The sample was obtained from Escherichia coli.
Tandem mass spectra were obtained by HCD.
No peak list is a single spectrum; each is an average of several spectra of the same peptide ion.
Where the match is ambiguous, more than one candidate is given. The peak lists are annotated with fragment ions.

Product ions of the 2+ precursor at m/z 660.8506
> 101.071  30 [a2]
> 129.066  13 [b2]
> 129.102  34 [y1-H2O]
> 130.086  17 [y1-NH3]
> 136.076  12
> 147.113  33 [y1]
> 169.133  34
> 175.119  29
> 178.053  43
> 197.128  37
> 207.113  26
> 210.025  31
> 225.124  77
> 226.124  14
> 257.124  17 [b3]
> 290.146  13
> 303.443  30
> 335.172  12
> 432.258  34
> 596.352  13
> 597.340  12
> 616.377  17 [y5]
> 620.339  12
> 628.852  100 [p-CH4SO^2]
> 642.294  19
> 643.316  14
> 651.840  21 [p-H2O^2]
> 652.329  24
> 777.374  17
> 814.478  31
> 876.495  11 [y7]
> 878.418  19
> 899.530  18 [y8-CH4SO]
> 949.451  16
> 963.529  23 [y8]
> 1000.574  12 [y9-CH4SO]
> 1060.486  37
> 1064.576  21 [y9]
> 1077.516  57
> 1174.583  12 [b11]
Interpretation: AGQTSM(+15.99)IARLEK (prob. 0.99)
Mods: oxidation on M6 | Elemental formula: C54H97N17O19S | Theoretical neutral mass: 1319.6867 Da | Intensity explained: 36% | Backbone bonds with an ion: 6 of 11 | Organism: Escherichia coli